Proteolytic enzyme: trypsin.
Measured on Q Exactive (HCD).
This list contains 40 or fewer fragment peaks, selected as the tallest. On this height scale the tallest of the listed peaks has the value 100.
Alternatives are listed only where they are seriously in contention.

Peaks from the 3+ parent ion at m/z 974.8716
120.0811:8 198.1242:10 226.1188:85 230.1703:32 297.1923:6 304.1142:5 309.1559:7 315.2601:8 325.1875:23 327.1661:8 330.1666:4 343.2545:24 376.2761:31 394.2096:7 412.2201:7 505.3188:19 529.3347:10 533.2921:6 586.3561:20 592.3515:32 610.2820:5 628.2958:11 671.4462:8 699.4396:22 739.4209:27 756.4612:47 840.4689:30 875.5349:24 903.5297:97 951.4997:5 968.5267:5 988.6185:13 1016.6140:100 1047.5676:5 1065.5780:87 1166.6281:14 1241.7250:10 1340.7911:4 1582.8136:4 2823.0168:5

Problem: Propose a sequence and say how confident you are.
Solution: [TMT6plex]-IWGLGFLPQVSTDLTPQTFSEK[TMT6plex] [0.99]

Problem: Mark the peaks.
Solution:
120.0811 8 imm. F
198.1242 10 int. PQ-CO
226.1188 85 int. PQ
230.1703 32 tag ion
297.1923 6 none
304.1142 5 int. STD
309.1559 7 int. TPQ-H2O
315.2601 8 a1
325.1875 23 int. PQV
327.1661 8 int. TPQ
330.1666 4 int. TDL
343.2545 24 b1
376.2761 31 y1
394.2096 7 none
412.2201 7 y5-NH3²⁺
505.3188 19 y2
529.3347 10 b2
533.2921 6 y7²⁺
586.3561 20 b3
592.3515 32 y3
610.2820 5 none
628.2958 11 int. PQVSTD
671.4462 8 a4
699.4396 22 b4
739.4209 27 y4
756.4612 47 b5
840.4689 30 y5
875.5349 24 a6
903.5297 97 b6
951.4997 5 y6-NH3
968.5267 5 y6
988.6185 13 a7
1016.6140 100 b7
1047.5676 5 y7-H2O
1065.5780 87 y7
1166.6281 14 y8
1241.7250 10 b9
1340.7911 4 b10
1582.8136 4 y12
2823.0168 5 none

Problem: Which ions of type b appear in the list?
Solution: b1, b2, b3, b4, b5, b6, b7, b9 and b10.

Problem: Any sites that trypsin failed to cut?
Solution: No site was missed.